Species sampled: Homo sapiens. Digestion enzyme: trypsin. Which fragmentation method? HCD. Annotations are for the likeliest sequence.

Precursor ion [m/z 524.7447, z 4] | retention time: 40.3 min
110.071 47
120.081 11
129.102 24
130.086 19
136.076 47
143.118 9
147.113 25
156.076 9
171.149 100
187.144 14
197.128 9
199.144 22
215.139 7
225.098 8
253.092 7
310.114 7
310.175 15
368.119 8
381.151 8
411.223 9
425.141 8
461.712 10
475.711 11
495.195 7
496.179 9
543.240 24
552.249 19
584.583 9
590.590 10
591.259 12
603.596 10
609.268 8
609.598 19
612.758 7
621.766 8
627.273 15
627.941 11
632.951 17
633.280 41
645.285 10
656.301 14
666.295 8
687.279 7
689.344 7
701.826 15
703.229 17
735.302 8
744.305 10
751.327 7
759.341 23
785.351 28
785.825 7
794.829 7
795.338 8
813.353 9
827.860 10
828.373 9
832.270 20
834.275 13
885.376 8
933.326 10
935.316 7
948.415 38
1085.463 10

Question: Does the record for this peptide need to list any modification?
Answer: Modified: yes (deamidation on N5).

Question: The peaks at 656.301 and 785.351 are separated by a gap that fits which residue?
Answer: gap=129.050; residue=glutamate (E); residue mass=129.043

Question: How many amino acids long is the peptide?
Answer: Number of residues: 18.

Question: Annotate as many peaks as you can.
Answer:
  110.071 immonium H
  120.081 immonium F
  129.102 y1-18
  130.086 y1-17
  136.076 immonium Y
  147.113 y1
  171.149 a2
  199.144 b2
  225.098 int N[Deamidated]H-28
  253.092 int N[Deamidated]H
  310.114 int GN[Deamidated]H
  310.175 y2
  368.119 int N[Deamidated]HD
  381.151 int AGN[Deamidated]H
  411.223 y3
  425.141 int GN[Deamidated]HD
  543.240 y8^2
  552.249 y13^3
  590.590 y14^3
  609.598 y15^3
  633.280 y16^3
  645.285 y10^2
  656.301 y5
  666.295 y17^3
  701.826 y11^2
  759.341 y12^2
  785.351 y6
  827.860 y13^2
  885.376 y14^2
  948.415 y7
  1085.463 y8

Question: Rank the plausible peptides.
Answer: VVAGN[Deamidated]HDIGFHYEMNTYK
Confidence: 0.98

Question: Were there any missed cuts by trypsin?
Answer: Zero missed sites.

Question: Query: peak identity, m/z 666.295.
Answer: Ion: y17^3. m/z: 666.295. Corresponds to the last 17 residues (VAGNHDIGFHYEMNTYK), charge 3+.

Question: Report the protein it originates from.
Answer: Metallophosphoesterase 1 (MPPE1, Q53F39), residues 153 to 170.

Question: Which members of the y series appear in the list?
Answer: y1, y2, y3, y5, y6, y7, y8, y10, y11, y12, y13, y14, y15, y16 and y17.